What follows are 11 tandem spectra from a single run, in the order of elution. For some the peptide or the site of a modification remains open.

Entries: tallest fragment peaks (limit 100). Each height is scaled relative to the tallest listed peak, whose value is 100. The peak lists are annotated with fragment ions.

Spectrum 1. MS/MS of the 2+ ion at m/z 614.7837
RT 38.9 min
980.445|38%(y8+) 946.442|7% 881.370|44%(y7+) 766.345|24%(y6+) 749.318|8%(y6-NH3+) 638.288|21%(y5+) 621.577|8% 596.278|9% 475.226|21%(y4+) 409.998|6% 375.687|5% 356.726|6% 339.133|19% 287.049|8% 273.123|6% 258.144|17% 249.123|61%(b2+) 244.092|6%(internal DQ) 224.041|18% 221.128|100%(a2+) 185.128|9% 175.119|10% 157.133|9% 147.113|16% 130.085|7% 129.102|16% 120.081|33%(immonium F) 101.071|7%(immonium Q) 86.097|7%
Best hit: TFVDQYGQRD, probability 0.99

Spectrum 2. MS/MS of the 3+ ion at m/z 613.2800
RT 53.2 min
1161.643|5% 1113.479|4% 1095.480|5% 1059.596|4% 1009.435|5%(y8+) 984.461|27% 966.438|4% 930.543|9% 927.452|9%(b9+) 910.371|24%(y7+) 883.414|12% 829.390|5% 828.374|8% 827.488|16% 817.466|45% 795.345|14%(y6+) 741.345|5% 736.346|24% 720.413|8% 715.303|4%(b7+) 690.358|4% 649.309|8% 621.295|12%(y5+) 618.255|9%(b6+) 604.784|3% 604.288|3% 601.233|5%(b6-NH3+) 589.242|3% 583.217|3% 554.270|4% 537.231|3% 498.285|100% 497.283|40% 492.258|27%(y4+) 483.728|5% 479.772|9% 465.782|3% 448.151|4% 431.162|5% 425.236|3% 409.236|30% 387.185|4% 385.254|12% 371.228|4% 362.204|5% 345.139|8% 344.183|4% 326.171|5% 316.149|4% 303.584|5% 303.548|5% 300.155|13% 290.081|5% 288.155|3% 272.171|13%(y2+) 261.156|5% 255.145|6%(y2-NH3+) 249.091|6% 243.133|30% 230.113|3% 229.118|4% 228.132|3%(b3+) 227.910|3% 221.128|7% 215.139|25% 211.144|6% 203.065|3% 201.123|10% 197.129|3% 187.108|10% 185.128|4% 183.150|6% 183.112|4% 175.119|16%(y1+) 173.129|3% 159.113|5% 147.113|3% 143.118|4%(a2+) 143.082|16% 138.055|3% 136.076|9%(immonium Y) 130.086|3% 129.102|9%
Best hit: GIGM(+15.99)NEPLVDC(+71.04)EGYPR selected as M+1, probability 0.99

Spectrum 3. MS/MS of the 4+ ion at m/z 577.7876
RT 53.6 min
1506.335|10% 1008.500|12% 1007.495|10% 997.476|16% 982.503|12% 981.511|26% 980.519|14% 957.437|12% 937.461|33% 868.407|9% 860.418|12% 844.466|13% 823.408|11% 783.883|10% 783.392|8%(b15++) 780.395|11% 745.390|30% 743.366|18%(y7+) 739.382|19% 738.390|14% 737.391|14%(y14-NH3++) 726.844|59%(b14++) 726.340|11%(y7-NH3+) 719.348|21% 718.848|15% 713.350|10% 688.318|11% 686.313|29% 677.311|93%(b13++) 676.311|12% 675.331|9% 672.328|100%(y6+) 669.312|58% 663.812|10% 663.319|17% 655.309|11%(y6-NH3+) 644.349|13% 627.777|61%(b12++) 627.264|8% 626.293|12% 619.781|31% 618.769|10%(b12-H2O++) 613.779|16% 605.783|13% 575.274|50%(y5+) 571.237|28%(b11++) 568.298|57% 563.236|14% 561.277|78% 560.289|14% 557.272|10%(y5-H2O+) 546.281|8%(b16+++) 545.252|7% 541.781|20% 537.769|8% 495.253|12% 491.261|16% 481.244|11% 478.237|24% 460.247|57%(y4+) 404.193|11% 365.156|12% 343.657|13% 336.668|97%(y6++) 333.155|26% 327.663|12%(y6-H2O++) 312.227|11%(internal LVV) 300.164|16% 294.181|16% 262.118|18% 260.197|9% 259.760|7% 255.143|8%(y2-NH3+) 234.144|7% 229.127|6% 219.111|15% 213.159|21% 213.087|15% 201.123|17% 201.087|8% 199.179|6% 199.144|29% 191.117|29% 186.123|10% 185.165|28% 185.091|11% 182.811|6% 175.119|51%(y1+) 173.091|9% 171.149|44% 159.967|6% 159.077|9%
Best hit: SGYH(+15.99)QAASEHGLVVIAPDTSPR, probability 0.20; alternatively SGYHQAASEH(+15.99)GLVVIAPDTSPR, probability 0.15

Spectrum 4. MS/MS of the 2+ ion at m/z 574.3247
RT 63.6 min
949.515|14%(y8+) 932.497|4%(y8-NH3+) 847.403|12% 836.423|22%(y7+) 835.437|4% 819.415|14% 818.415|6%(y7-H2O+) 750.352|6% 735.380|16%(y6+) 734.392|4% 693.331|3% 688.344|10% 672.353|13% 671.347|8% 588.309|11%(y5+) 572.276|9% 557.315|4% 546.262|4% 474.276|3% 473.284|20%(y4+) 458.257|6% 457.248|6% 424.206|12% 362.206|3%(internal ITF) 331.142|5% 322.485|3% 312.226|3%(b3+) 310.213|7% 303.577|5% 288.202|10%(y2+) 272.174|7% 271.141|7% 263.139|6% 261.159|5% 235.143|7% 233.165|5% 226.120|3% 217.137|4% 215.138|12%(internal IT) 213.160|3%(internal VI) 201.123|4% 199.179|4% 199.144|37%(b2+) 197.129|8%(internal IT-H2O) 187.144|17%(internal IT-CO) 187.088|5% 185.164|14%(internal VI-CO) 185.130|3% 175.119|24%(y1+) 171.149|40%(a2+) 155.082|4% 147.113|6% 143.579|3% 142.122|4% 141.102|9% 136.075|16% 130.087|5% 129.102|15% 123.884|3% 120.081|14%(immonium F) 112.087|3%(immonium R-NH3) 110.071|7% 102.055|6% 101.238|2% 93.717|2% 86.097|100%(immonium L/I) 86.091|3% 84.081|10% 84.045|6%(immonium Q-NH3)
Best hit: VVITFN(+0.98)QGLR, probability 0.98

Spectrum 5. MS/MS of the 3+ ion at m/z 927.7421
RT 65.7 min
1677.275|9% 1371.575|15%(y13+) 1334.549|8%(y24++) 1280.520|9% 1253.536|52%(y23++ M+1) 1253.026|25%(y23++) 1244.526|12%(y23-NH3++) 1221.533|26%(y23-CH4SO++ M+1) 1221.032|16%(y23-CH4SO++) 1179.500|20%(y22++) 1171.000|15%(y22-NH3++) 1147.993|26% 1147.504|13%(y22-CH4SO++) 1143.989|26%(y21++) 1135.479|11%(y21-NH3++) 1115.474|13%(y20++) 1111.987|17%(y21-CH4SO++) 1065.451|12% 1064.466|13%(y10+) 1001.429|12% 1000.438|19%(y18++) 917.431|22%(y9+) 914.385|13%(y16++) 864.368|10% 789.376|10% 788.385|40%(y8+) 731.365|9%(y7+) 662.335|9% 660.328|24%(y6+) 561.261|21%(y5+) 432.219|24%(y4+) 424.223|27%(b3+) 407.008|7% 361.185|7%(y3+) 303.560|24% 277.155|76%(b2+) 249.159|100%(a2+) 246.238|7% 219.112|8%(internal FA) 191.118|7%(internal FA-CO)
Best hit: IYFAGTETATHW(+31.99)SGYM(+15.99)EGAVEAGER, probability 0.85

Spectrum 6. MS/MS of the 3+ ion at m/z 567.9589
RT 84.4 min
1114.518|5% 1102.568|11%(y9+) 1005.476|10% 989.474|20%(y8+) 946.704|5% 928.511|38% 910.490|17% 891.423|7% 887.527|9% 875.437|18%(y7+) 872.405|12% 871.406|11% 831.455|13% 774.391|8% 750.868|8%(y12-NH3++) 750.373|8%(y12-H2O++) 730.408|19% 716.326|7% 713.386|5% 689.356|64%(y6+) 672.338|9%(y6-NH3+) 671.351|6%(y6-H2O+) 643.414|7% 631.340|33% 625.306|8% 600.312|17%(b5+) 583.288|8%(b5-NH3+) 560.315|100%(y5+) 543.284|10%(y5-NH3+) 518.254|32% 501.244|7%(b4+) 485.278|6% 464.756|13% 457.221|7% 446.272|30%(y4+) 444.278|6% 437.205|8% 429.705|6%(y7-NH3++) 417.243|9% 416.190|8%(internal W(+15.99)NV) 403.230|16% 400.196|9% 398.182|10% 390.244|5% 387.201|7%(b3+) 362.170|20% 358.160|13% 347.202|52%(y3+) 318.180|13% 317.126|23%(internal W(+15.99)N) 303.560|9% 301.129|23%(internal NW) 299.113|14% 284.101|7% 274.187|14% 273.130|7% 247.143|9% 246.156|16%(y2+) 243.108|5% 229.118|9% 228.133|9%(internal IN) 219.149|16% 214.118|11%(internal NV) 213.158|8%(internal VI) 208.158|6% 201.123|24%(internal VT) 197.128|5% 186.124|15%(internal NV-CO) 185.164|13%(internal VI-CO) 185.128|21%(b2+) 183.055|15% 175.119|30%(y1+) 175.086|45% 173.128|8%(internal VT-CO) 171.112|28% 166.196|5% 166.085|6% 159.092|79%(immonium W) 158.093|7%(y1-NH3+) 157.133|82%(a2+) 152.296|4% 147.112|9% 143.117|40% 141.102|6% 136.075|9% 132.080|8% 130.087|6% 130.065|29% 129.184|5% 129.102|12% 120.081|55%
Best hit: AIW(+15.99)NVINWENVTAR, probability 0.70

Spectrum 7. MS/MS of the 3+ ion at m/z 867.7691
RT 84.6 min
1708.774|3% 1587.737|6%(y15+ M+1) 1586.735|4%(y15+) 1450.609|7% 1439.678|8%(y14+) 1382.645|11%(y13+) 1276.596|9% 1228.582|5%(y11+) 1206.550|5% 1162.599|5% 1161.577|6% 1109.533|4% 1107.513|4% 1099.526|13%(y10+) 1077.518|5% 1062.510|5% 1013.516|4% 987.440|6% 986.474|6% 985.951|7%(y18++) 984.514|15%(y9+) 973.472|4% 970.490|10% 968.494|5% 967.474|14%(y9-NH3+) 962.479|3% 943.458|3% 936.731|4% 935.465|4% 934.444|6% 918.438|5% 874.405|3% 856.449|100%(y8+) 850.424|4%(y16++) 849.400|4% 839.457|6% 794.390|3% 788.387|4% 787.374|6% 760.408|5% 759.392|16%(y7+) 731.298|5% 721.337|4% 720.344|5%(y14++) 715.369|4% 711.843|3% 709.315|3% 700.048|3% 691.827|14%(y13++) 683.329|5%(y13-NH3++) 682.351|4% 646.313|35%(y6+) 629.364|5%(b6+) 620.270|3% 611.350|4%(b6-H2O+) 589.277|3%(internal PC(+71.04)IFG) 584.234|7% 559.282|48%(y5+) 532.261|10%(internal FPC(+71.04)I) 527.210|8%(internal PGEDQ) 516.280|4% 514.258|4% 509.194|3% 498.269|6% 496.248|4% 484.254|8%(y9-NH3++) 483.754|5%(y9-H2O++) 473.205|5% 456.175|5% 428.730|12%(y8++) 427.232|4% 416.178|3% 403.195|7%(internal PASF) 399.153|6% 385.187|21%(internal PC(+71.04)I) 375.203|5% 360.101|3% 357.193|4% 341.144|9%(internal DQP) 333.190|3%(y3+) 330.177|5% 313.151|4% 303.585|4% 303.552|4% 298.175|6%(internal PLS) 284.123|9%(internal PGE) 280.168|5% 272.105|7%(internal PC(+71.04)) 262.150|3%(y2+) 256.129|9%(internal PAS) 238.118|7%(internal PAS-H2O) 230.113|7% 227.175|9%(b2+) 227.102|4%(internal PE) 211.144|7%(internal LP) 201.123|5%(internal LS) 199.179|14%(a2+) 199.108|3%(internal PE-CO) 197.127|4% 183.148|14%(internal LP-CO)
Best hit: LLPASFPC(+71.04)IFGPGEDQPLSPEASR selected as M+2, probability 0.99

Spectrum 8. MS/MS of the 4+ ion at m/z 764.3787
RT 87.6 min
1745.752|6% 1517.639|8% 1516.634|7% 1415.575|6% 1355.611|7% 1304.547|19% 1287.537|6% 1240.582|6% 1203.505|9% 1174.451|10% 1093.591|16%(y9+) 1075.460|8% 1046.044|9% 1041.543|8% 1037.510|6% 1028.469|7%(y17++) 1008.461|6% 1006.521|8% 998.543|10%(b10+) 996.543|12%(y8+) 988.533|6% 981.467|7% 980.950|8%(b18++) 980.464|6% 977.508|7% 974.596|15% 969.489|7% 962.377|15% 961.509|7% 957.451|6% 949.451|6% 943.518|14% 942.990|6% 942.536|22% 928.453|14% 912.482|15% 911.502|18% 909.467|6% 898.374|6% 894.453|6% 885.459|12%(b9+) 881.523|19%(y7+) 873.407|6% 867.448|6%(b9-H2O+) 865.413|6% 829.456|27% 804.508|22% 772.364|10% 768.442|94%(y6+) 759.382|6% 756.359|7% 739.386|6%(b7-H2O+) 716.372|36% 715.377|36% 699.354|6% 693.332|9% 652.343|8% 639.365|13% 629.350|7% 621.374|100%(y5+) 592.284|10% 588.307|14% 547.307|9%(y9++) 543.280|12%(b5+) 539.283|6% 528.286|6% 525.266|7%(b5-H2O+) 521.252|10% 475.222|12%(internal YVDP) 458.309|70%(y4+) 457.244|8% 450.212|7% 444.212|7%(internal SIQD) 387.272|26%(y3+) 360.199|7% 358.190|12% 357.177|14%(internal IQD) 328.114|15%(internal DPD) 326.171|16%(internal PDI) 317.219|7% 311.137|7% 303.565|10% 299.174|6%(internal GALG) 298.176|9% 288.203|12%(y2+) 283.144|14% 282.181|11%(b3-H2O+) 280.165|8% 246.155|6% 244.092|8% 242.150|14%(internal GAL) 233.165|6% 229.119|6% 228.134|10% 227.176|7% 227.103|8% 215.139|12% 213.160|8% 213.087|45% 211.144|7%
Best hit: VSIQDITGALGQ(+0.98)M(+15.99)HDYVDPDIFYAVIR selected as M+1, probability 0.65; alternatively VSIQDITGALGQM(+15.99)HDYVDPDIFYAVIR selected as M+2, probability 0.25

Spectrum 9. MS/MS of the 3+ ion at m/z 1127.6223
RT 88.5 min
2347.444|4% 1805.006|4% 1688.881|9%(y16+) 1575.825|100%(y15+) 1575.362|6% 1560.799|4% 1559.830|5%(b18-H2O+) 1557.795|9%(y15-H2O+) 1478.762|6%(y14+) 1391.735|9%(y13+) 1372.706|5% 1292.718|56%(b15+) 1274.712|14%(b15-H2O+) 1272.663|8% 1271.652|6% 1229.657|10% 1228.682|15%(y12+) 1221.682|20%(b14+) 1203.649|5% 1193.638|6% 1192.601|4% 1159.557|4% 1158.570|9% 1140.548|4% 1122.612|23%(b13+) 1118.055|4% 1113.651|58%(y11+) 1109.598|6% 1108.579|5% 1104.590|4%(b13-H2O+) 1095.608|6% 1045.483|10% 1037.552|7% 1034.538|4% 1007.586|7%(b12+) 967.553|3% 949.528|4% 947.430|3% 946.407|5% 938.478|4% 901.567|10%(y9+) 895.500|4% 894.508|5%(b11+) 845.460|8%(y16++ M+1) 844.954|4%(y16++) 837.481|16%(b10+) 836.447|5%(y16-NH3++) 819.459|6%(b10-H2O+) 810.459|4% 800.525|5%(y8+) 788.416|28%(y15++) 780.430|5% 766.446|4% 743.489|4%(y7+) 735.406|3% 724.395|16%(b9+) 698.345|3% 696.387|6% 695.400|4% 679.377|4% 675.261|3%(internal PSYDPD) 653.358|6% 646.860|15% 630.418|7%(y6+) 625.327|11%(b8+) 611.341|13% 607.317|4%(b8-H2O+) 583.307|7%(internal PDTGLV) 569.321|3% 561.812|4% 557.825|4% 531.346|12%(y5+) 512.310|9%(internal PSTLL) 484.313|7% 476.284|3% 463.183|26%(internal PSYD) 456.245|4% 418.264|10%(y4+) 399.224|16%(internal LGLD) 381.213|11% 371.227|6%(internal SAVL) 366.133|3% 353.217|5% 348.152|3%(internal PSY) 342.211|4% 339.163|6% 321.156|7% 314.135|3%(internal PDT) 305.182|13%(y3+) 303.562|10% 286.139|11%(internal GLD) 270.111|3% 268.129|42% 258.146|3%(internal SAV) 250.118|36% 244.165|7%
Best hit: ALAGGPSAVLGLDVAPSTLLPSYDPDTGLVLLTGK selected as M+2, probability 0.99

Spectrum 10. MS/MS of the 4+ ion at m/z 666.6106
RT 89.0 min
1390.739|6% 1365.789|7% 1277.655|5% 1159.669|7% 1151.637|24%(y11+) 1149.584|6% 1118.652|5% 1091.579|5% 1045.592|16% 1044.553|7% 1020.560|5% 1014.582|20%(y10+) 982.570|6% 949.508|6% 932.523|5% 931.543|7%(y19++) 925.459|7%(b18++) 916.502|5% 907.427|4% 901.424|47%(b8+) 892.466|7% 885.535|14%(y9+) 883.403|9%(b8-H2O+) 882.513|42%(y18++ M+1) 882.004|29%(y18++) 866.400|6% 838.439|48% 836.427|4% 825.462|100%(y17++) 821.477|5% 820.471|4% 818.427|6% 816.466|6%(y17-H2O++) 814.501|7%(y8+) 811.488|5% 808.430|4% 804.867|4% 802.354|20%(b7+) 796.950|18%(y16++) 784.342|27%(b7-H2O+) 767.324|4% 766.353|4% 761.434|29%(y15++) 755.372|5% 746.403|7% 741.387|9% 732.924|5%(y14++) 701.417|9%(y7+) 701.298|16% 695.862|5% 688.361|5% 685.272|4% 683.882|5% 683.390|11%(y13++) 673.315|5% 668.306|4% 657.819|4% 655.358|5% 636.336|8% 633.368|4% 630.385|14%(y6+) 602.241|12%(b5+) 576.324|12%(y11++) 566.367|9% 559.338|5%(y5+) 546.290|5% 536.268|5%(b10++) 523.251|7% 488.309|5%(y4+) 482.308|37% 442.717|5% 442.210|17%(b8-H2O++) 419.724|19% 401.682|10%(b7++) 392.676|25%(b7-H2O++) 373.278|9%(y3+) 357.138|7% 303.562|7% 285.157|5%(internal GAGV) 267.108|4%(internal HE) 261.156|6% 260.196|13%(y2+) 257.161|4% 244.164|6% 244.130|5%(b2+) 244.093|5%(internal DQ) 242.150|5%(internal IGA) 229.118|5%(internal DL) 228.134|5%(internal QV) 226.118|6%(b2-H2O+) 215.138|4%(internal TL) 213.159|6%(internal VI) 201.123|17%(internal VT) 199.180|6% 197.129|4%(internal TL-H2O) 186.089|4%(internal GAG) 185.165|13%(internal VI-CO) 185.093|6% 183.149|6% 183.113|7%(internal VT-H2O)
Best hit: N(+0.98)KDDQVTVIGAGVTLHEALAAADLLK, probability 0.80; alternatively NKDDQ(+0.98)VTVIGAGVTLHEALAAADLLK, probability 0.20

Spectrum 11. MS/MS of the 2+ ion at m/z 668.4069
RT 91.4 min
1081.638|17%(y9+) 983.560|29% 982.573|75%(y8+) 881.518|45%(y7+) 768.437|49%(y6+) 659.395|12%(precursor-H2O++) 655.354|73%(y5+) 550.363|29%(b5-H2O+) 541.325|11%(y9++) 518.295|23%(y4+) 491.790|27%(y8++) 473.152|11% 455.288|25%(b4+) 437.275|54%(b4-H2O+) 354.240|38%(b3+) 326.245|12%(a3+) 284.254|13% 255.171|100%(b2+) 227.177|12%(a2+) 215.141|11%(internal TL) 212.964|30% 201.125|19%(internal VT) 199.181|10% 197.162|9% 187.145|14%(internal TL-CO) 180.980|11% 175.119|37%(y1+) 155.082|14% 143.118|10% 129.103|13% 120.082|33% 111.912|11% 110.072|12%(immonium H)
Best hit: (+27.99)-ILVTLLHTLER, probability 0.90

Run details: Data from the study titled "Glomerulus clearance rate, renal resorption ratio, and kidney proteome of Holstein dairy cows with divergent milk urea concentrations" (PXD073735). The sample under study is from Bos taurus. Sample conditions: strain: German Holstein; material: kidney cortex and medulla; medium: total mixed ration, 15% crude protein. Enzyme: trypsin. Measured on Q Exactive HF.